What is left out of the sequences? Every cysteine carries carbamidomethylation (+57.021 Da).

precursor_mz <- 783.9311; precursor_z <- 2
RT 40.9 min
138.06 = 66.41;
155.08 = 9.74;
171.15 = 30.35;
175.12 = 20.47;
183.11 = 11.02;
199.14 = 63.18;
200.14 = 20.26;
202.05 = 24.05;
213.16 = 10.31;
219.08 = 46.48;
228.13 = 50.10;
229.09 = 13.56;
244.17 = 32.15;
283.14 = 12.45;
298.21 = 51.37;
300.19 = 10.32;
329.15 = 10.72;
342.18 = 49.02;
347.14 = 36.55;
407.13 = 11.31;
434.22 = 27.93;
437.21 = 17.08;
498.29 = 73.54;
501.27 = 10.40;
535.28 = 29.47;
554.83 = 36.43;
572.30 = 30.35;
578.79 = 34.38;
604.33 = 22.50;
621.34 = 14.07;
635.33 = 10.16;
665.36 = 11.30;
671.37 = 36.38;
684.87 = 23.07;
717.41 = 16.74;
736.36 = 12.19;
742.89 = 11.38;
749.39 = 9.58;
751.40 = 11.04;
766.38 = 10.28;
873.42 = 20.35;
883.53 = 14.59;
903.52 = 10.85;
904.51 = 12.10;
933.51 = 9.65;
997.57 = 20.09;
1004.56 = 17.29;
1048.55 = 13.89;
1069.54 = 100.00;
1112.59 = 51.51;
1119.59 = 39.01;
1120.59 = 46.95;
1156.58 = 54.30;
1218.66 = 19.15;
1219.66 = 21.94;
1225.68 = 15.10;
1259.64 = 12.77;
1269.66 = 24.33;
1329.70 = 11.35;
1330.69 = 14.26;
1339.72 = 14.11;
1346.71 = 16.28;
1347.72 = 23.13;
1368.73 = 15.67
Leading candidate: INNLDNVIVAEQPK (confidence 0.98)
Mods: none | Molecular formula: C68H115N19O23 | Calculated monoisotopic mass: 1565.8413 Da | Explained intensity: 22% | Bond coverage: 9 of 13 | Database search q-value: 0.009 | Organism: Synechocystis sp. | Precursor neutral mass: 1565.848 Da
Ions assigned: 200.14 = a2 | 228.13 = b2 | 244.17 = y2 | 329.15 = internal DNV | 342.18 = b3 | 501.27 = y4 | 572.30 = y5 | 671.37 = y6 | 766.38 = b7-NH3 | 883.53 = y8 | 997.57 = y9 | 1112.59 = y10 | 1225.68 = y11 | 1339.72 = y12
Probable co-eluting peptide: AM[Oxidation]QVDTSVLGLSAEK (2+, m/z 782.90): 219.08 = b2 | 347.14 = b3 | 434.22 = y4 | 604.33 = y6 | 717.41 = y7 | 903.52 = y9 | 1004.56 = y10 | 1119.59 = y11 | 1218.66 = y12 | 1346.71 = y13

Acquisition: The biological material was derived from Synechocystis sp. PCC 6803 substr. GT-I. The sample: strain: PCC 6803 substrain GT-I; material: cells; medium: BG-11; setting: turbidostat photobioreactor, artificial day-night light regime, 7% CO2. The protease used was trypsin. Which instrument and fragmentation? Q Exactive HF and HCD.